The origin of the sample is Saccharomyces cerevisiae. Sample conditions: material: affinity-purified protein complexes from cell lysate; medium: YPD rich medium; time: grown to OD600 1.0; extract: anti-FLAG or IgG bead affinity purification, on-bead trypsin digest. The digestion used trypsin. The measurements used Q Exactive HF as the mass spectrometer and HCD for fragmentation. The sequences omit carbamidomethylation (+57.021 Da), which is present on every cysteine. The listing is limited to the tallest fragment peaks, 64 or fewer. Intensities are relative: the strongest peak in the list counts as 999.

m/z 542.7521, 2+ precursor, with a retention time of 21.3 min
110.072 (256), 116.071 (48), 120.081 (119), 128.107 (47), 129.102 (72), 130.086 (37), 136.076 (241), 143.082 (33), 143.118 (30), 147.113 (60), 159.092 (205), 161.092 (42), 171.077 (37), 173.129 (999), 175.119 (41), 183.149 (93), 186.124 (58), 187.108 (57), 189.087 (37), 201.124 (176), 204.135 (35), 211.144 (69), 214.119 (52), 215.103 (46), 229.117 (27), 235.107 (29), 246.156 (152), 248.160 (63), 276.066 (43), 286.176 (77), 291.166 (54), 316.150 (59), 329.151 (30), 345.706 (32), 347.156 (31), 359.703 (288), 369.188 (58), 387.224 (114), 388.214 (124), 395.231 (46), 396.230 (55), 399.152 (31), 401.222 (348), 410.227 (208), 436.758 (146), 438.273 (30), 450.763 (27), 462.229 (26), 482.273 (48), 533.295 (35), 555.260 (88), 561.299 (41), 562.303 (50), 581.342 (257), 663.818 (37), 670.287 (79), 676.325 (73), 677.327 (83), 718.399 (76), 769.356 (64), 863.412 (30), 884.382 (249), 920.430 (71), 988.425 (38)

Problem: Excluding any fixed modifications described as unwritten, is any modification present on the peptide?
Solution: No, none.

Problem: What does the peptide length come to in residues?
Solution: Its length is 9 residues.

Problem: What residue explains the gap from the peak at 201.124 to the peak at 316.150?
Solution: The residue mass of aspartate (D) is 115.027, which matches the gap of 115.026.

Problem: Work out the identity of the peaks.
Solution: 173.129 is a2, 884.382 is y7, 201.124 is b2, 120.081 is immonium F, 555.260 is y4, 670.287 is y5, 129.102 is y1-H2O, 769.356 is y6, 248.160 is y2, 147.113 is y1, 316.150 is b3, 395.231 is y3, 130.086 is y1-NH3

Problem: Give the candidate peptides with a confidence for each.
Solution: {"SIDVDCFTK": "99%"}

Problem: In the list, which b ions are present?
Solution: b2 and b3.

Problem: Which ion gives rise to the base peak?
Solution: mz=173.129; ion=a2; description=the first 2 residues (SI), charge 1+, minus CO